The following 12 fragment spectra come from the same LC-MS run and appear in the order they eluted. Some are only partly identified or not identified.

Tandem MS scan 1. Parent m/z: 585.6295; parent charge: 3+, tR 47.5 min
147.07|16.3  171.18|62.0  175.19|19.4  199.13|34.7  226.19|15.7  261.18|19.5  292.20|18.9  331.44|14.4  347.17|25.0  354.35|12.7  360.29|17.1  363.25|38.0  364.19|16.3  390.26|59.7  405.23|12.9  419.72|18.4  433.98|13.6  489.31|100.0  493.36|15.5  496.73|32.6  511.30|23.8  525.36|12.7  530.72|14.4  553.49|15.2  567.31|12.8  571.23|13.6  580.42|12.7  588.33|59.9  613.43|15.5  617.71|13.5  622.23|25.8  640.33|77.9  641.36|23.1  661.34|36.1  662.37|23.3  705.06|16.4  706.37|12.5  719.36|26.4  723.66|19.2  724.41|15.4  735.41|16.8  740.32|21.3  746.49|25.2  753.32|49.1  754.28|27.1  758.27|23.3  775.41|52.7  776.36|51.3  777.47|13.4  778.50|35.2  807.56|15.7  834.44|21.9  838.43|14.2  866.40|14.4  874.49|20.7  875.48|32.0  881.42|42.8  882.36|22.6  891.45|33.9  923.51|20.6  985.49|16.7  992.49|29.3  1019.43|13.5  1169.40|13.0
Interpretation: (ac)-AHLM(ox)EIQVNGGTVAEK 0.90
Error: -0.1 ppm
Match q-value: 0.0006
Fragment matches: 147.07 (y1), 347.17 (y3), 661.34 (y7), 775.41 (y8), 874.49 (y9), 511.30 (b4), 640.33 (b5), 753.32 (b6), 881.42 (b7), 705.06 (b13 2+), 740.32 (b14 2+), 985.49 (y10-NH3), 622.23 (b5-H2O), 735.41 (b6-H2O), 567.31 (b10-H2O 2+), 641.36 (b5 isotope), 754.28 (b6 isotope), 882.36 (b7 isotope)

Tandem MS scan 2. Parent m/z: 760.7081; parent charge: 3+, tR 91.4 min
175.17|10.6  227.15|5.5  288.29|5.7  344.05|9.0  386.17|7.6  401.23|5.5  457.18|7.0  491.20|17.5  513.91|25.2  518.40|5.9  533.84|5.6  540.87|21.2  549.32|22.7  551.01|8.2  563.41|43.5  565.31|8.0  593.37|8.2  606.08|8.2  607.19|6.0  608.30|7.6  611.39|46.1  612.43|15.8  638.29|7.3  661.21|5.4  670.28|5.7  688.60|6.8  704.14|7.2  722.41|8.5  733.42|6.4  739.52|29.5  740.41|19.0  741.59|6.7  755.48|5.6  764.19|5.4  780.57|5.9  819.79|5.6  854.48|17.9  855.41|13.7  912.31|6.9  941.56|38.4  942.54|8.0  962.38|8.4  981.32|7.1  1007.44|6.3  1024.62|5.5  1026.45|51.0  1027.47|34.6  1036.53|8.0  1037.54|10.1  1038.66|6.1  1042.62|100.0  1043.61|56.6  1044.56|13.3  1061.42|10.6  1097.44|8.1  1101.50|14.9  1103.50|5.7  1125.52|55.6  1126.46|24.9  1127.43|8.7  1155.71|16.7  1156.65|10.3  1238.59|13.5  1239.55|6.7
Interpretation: C(nem)N(deam)LHM(ox)NGNVITSDQPILLR 0.75 or C(nem)NLHM(ox)N(deam)GNVITSDQPILLR 0.25
Fragment matches, assuming the first: 175.17 (y1), 288.29 (y2), 401.23 (y3), 611.39 (y5), 739.52 (y6), 854.48 (y7), 941.56 (y8), 1042.62 (y9), 1155.71 (y10), 344.05 (b2), 457.18 (b3), 912.31 (b7), 1026.45 (b8), 513.91 (b8 2+), 1125.52 (b9), 563.41 (b9 2+), 1238.59 (b10), 670.28 (b11 2+), 593.37 (y5-H2O), 722.41 (y6-NH3), 1024.62 (y9-H2O), 612.43 (y5 isotope), 942.54 (y8 isotope), 1027.47 (b8 isotope), 1043.61 (y9 isotope), 1126.46 (b9 isotope), 1156.65 (y10 isotope), 1239.55 (b10 isotope)

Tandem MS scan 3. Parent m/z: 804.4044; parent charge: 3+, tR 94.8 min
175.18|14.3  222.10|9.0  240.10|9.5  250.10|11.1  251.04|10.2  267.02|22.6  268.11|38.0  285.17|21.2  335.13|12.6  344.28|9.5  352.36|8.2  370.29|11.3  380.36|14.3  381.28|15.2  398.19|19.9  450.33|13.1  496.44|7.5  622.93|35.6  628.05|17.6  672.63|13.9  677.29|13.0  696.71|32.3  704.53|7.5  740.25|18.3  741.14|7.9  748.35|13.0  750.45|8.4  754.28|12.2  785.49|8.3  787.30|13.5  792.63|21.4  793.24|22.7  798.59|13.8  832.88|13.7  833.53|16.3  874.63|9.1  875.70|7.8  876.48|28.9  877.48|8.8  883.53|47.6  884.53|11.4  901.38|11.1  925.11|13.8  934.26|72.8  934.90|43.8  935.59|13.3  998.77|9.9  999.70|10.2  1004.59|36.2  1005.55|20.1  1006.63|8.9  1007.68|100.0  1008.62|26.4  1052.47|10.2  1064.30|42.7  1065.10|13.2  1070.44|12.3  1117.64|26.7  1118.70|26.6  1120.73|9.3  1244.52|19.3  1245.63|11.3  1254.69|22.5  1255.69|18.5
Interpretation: (ac)-QNLFTTWSHHLQQANIQFR 0.50
Fragment matches: 175.18 (y1), 450.33 (y3), 677.29 (y5), 748.35 (y6), 876.48 (y7), 1004.59 (y8), 1117.64 (y9), 1254.69 (y10), 628.05 (y10 2+), 696.71 (y11 2+), 740.25 (y12 2+), 883.53 (y14 2+), 934.26 (y15 2+), 622.93 (y15 3+), 1007.68 (y16 2+), 1064.30 (y17 2+), 285.17 (b2), 398.19 (b3), 704.53 (b11 2+), 874.63 (y14-H2O 2+), 268.11 (b2-NH3), 370.29 (a3), 832.88 (y13 2+ or b13 2+), 925.11 (b15 2+ or y15-H2O 2+), 798.59 (p-H2O 3+), 877.48 (y7 isotope), 1005.55 (y8 isotope), 1255.69 (y10 isotope)

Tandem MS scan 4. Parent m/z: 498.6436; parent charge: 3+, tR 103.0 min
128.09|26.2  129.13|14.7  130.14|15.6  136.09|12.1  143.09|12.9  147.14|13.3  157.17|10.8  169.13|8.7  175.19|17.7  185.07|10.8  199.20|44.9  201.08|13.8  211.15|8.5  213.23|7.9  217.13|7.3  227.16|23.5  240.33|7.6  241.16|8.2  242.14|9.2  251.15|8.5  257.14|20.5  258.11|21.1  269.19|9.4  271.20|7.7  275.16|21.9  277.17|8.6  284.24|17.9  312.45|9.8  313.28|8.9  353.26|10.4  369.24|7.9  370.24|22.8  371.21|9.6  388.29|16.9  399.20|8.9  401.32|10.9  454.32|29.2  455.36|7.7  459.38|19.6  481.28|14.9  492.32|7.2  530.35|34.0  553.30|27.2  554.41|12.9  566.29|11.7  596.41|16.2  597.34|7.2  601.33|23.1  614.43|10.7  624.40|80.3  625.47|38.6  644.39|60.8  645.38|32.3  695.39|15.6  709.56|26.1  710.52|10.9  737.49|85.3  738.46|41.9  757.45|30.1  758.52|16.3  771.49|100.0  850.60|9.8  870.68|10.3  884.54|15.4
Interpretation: (ac)-RLAAVALINAAIQK 0.70
Fragment matches: 147.14 (y1), 275.16 (y2), 388.29 (y3), 459.38 (y4), 530.35 (y5), 644.39 (y6), 757.45 (y7), 870.68 (y8), 199.20 (b1), 454.32 (b4), 553.30 (b5), 277.17 (b5 2+), 624.40 (b6), 737.49 (b7), 369.24 (b7 2+), 850.60 (b8), 130.14 (y1-NH3), 257.14 (y2-H2O), 370.24 (y3-H2O), 284.24 (a2), 596.41 (a6), 455.36 (b4 isotope), 554.41 (b5 isotope), 625.47 (b6 isotope), 645.38 (y6 isotope), 738.46 (b7 isotope), 758.52 (y7 isotope)

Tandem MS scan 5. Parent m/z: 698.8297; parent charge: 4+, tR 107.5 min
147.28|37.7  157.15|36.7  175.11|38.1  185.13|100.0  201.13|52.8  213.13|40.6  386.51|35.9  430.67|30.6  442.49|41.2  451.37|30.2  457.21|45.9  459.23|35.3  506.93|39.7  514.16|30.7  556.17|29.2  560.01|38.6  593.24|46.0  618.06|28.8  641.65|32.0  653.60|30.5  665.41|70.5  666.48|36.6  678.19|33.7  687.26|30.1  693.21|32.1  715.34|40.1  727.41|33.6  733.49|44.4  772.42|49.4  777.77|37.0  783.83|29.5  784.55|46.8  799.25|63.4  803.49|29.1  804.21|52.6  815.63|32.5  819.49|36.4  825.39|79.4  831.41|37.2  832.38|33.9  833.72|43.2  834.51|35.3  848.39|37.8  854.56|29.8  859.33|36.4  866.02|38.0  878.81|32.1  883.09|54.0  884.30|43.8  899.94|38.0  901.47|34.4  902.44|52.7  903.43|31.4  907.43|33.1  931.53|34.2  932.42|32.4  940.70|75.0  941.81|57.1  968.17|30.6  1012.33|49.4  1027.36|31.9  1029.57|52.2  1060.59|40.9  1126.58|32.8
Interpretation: SPEEQC(nem)LDVVTHWIQEGEEGRPK selected as M+1 0.99
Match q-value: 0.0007
Fragment matches: 457.21 (y4), 715.34 (y6), 772.42 (y7), 901.47 (y8), 1029.57 (y9), 733.49 (y12 2+), 833.72 (y14 2+), 556.17 (y14 3+), 883.09 (y15 2+), 940.70 (y16 2+), 185.13 (b2), 799.25 (b6), 1027.36 (b8), 825.39 (b13 2+), 157.15 (a2), 783.83 (y13 2+ or y19 3+)

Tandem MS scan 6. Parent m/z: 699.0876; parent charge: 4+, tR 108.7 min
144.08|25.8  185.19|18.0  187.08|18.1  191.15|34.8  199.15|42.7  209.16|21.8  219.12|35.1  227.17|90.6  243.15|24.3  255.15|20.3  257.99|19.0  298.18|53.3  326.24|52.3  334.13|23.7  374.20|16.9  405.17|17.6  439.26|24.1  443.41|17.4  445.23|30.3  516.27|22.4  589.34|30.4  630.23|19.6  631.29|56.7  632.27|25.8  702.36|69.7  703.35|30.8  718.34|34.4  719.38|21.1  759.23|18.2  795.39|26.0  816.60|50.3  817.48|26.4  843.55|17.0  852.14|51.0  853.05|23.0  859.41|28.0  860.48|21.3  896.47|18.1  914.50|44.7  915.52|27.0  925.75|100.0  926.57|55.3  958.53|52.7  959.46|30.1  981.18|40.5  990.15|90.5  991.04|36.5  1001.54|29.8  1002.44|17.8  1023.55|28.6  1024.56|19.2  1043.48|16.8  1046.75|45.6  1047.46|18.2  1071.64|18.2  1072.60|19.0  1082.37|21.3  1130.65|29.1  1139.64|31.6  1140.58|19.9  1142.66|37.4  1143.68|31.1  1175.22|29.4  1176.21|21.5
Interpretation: (ac)-LAAFADALEFADEEKESPVEFTGHK 0.80
Fragment matches: 589.34 (y5), 718.34 (y6), 914.50 (y8), 1001.54 (y9), 1130.65 (y10), 816.60 (y14 2+), 852.14 (y15 2+), 925.75 (y16 2+), 990.15 (y17 2+), 1046.75 (y18 2+), 1082.37 (y19 2+), 1139.64 (y20 2+), 1175.22 (y21 2+), 227.17 (b2), 298.18 (b3), 445.23 (b4), 516.27 (b5), 631.29 (b6), 702.36 (b7), 896.47 (y8-H2O), 209.16 (b2-H2O), 199.15 (a2), 759.23 (y13 2+ or b14-H2O 2+), 632.27 (b6 isotope), 703.35 (b7 isotope), 915.52 (y8 isotope), 1002.44 (y9 isotope)

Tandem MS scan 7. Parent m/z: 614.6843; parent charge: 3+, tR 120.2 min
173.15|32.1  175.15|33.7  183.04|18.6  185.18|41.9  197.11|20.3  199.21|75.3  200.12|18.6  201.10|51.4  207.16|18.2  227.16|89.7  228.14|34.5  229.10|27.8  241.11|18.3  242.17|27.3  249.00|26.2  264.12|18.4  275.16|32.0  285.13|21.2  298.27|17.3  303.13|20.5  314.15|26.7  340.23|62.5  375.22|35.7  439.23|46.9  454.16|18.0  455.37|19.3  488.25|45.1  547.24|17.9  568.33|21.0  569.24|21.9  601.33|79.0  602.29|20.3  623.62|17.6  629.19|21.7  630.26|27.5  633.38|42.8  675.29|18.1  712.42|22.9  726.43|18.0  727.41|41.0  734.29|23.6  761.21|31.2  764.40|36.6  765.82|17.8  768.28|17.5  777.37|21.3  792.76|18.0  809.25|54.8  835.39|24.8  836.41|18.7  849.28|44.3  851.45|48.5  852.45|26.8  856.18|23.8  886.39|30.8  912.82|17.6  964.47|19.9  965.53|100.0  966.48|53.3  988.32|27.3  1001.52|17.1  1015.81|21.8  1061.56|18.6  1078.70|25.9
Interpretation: (ac)-ALLVEPVINSYLLAER 0.85
Error: +0.7 ppm
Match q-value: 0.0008
Fragment matches: 175.15 (y1), 375.22 (y3), 488.25 (y4), 601.33 (y5), 851.45 (y7), 965.53 (y8), 227.16 (b2), 340.23 (b3), 568.33 (b5), 734.29 (b13 2+), 856.18 (y15-H2O 2+), 199.21 (a2), 439.23 (b4 or b8 2+), 764.40 (y6 or b7), 1061.56 (y9-NH3 or b10-NH3), 1078.70 (b10 or y9), 602.29 (y5 isotope), 852.45 (y7 isotope), 966.48 (y8 isotope)

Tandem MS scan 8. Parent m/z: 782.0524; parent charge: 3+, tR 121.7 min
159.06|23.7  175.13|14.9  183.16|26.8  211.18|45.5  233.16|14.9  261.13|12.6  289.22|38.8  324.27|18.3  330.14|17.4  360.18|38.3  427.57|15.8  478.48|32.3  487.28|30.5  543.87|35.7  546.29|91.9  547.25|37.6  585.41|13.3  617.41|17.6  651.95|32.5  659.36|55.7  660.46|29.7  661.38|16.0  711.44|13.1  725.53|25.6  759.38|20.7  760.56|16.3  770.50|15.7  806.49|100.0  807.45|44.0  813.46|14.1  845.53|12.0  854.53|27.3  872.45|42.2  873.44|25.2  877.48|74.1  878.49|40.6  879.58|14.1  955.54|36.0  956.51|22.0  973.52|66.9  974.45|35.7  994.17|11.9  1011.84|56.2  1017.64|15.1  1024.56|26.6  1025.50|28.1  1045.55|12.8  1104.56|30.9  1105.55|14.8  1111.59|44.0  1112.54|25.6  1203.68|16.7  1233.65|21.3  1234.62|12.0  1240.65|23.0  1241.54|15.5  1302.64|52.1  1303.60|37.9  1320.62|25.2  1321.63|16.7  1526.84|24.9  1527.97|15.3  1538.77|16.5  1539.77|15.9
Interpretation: no peptide assigned

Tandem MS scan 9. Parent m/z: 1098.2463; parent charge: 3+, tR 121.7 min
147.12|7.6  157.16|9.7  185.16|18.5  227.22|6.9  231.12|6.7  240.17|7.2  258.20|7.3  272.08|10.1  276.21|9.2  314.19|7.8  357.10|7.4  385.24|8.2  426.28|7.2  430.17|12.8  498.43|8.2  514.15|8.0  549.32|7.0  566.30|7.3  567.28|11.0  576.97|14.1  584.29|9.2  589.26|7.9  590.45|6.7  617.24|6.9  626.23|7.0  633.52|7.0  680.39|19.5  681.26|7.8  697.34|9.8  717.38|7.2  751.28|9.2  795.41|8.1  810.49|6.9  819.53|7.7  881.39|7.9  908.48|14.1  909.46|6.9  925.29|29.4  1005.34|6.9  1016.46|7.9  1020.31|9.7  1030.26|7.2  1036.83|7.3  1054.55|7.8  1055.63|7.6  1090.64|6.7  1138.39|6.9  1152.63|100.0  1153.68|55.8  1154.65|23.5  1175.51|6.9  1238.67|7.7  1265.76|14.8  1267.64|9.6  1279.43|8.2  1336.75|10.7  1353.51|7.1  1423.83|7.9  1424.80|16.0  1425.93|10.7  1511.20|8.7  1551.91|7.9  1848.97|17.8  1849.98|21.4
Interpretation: AIEQFQTEN(deam)GVLLPSLQSALPFLDLHGTPR 0.95
Error: +0.9 ppm
Fragment matches: 272.08 (y2), 430.17 (y4), 567.28 (y5), 680.39 (y6), 795.41 (y7), 908.48 (y8), 1152.63 (y10), 576.97 (y10 2+), 1265.76 (y11), 633.52 (y11 2+), 1336.75 (y12), 1423.83 (y13), 1551.91 (y14), 1848.97 (y17), 925.29 (y17 2+), 617.24 (y17 3+), 1036.83 (y28 3+), 185.16 (b2), 314.19 (b3), 589.26 (b5), 717.38 (b6), 1511.20 (b28 2+), 549.32 (y5-H2O), 157.16 (a2 or y1-H2O), 681.26 (y6 isotope), 909.46 (y8 isotope), 1153.68 (y10 isotope), 1849.98 (y17 isotope)

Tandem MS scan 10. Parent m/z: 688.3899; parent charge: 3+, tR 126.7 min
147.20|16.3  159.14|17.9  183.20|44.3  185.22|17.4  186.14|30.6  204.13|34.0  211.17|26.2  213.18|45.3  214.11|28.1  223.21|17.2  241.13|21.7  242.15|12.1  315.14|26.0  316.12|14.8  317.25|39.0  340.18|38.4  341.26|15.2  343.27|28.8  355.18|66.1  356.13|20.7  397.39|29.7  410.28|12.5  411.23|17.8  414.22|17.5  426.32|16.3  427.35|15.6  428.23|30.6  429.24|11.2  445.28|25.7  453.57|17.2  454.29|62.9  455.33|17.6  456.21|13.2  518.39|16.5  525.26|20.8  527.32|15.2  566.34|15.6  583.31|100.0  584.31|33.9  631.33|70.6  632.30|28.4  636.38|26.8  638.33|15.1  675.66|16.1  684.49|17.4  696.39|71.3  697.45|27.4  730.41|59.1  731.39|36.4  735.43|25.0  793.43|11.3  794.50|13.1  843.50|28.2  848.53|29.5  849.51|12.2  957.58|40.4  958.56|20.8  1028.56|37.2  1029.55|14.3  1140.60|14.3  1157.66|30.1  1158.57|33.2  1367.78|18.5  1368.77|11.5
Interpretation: (ac)-VVNVELPIEANLVWQLGK 0.85
Error: +0.8 ppm
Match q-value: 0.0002
Fragment matches: 147.20 (y1), 204.13 (y2), 317.25 (y3), 445.28 (y4), 631.33 (y5), 730.41 (y6), 843.50 (y7), 957.58 (y8), 1028.56 (y9), 1157.66 (y10), 1367.78 (y12), 684.49 (y12 2+), 241.13 (b2), 355.18 (b3), 454.29 (b4), 583.31 (b5), 696.39 (b6), 793.43 (b7), 397.39 (b7 2+), 518.39 (b9 2+), 186.14 (y2-H2O), 428.23 (y4-NH3), 1140.60 (y10-NH3), 566.34 (b5-NH3), 213.18 (a2), 223.21 (y4 2+ or b2-H2O), 159.14 (immonium W), 356.13 (b3 isotope), 429.24 (y4-NH3 isotope), 455.33 (b4 isotope), 584.31 (b5 isotope), 632.30 (y5 isotope), 697.45 (b6 isotope), 731.39 (y6 isotope), 958.56 (y8 isotope), 1029.55 (y9 isotope), 1368.77 (y12 isotope)

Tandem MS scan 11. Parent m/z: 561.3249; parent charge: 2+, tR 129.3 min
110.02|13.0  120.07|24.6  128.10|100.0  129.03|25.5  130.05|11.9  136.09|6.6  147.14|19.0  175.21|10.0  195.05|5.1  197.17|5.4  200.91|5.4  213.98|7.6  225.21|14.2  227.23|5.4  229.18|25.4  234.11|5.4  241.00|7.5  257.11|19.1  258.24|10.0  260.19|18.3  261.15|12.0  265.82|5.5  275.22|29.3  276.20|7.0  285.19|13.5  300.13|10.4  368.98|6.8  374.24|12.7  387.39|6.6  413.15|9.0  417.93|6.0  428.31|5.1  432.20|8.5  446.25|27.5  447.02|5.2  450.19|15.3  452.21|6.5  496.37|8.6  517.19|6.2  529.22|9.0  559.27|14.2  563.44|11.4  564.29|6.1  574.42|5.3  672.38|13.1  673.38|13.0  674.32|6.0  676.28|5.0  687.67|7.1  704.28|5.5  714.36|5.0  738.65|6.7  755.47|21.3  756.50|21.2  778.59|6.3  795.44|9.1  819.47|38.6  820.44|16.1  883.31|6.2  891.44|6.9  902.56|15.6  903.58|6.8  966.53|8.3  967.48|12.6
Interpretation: (ac)-LFM(ox)ILWLK 0.85
Error: -0.2 ppm
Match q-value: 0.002
Fragment matches: 147.14 (y1), 260.19 (y2), 446.25 (y3), 559.27 (y4), 672.38 (y5), 819.47 (y6), 966.53 (y7), 450.19 (b3), 676.28 (b5), 428.31 (y3-H2O), 285.19 (b2-H2O), 432.20 (b3-H2O), 128.10 (a1), 275.22 (a2), 120.07 (immonium F), 820.44 (y6 isotope)

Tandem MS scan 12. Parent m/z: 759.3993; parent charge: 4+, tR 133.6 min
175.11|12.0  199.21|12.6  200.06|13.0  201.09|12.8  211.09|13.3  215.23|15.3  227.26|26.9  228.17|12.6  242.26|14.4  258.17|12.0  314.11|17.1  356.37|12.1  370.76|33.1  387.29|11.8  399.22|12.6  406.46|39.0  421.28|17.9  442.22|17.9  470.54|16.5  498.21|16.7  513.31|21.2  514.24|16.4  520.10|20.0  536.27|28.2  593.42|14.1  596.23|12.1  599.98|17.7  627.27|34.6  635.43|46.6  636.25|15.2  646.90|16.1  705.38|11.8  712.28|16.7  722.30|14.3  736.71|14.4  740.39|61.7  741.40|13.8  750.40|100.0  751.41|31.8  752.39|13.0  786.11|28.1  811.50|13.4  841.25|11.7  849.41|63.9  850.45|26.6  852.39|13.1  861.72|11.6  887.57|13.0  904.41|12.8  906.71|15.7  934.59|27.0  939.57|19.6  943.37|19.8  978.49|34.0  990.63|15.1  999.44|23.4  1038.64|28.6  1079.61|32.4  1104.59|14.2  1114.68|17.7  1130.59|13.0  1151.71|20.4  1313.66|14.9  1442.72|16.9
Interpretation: (ac)-LASQANIAQVLAELKEYATEVDVDFVR 0.85
Error: +0.7 ppm
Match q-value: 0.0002
Fragment matches: 175.11 (y1), 421.28 (y3), 536.27 (y4), 635.43 (y5), 750.40 (y6), 849.41 (y7), 978.49 (y8), 1079.61 (y9), 1313.66 (y11), 1442.72 (y12), 786.11 (y13 2+), 999.44 (y17 2+), 227.26 (b2), 314.11 (b3), 442.22 (b4), 513.31 (b5), 627.27 (b6), 740.39 (b7), 370.76 (b7 2+), 811.50 (b8), 406.46 (b8 2+), 939.57 (b9), 1038.64 (b10), 1151.71 (b11), 861.72 (b16 2+), 943.37 (b17 2+), 199.21 (a2), 636.25 (y5 isotope), 741.40 (b7 isotope), 751.41 (y6 isotope), 850.45 (y7 isotope)

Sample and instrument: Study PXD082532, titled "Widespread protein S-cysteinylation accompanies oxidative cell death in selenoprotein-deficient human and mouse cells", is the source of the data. Species in the dataset: Homo sapiens and Mus musculus. Conditions of this sample: extract: in-gel tryptic digest. The digest was prepared with trypsin. Spectra were recorded on Orbitrap Fusion Lumos using HCD fragmentation. Low-resolution MS/MS; allow 0.5 m/z on fragment masses.